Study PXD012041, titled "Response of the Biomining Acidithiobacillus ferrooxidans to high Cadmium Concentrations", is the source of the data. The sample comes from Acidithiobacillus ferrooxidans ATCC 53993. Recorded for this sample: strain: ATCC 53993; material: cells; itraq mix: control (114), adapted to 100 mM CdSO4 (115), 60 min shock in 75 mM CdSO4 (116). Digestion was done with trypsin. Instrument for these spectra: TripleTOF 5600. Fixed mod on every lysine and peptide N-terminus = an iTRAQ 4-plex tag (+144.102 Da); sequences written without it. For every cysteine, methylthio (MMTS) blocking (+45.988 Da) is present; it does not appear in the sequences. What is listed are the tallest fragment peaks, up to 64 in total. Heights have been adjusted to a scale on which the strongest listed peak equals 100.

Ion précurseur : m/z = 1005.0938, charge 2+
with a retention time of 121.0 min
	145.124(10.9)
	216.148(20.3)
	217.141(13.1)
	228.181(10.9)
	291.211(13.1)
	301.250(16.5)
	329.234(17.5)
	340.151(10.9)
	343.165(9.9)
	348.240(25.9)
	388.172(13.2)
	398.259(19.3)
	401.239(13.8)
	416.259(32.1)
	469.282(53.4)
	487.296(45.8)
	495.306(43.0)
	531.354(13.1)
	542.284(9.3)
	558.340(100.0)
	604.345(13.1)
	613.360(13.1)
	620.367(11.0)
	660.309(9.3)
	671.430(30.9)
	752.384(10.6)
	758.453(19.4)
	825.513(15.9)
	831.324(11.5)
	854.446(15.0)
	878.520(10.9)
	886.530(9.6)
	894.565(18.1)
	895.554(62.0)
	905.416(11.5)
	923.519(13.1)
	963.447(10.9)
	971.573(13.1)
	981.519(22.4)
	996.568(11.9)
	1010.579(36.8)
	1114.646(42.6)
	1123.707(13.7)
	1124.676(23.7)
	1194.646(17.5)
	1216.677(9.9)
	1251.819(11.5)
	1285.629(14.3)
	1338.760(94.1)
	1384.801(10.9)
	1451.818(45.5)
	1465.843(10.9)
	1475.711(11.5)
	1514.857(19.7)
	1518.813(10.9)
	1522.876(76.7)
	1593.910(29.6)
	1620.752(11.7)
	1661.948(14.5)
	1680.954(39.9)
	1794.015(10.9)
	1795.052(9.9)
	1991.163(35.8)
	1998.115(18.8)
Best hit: ALSAALSQIDKQFGK
Assignment confidence: secure
PTMs: only the fixed ones | Calculated mass: 2008.1682 Da | Bond coverage: 12 of 14 | Protein: Protein RecA (recA, B5EQ47) | Residues: 8-22 | Observed mass: 2008.173 Da | Residues whose order the peaks leave open: Q8-I9, K11-Q12
Marked peaks: b1 at 216.148, y1 at 291.211, b2 at 329.234, y2 at 348.240, b3-H2O at 398.259, b3 at 416.259, b4-H2O at 469.282, b4 at 487.296, y3 at 495.306, b5 at 558.340, b6 at 671.430, b7 at 758.453, y5-NH3 at 878.520, y5 at 895.554, prec-NH3(2+) at 996.568, y6 at 1010.579, y9 at 1338.760, y10 at 1451.818, b12 at 1514.857, y11 at 1522.876, y12 at 1593.910, b13 at 1661.948, y13 at 1680.954, y14 at 1794.015